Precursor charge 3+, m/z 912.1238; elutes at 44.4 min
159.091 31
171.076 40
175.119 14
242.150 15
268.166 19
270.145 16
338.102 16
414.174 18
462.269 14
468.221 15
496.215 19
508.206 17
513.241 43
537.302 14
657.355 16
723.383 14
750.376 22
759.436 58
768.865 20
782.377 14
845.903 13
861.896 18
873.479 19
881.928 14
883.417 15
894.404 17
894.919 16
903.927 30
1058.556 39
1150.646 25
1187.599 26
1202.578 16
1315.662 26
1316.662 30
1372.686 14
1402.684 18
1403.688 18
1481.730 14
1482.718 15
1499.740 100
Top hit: NANNVPATPVAWPSQEGQNPSLSSIR (prob. 0.90)
PTMs: none
Formula: C117H184N36O40
Precursor error: +0.9 ppm
Explained intensity: 64%
Bond coverage: 12 of 25
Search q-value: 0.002
From protein: Carbamoyl-phosphate synthase [ammonia], mitochondrial (CPS1, P31327)
Protein positions: 1399-1424
Organism: Homo sapiens
Precursor neutral mass: 2733.350 Da
Termini: one end was not made by the enzyme
Residues whose order the peaks leave open: N1-N4, P6-T8, P9-W12, G17-Q18, P20-L22, S23-I25
Peak identities: {"1499.740": "y14", "759.436": "y7", "513.241": "b5", "1058.556": "y10", "159.091": "W immonium", "1316.662": "y12 isotope", "1315.662": "y12", "1187.599": "y11", "750.376": "y14++", "873.479": "y8", "496.215": "b5-NH3", "268.166": "internal VPA", "414.174": "b4", "1403.688": "y13 isotope", "1402.684": "y13", "270.145": "internal PAT", "1482.718": "y14-NH3", "537.302": "internal PATPVA", "1481.730": "y14-H2O", "782.377": "b8", "462.269": "y4", "175.119": "y1"}

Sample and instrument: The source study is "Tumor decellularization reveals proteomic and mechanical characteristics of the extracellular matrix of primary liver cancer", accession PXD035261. Biological source: Homo sapiens. The proteins were cleaved with trypsin. Which instrument and fragmentation? Orbitrap Fusion Lumos and HCD.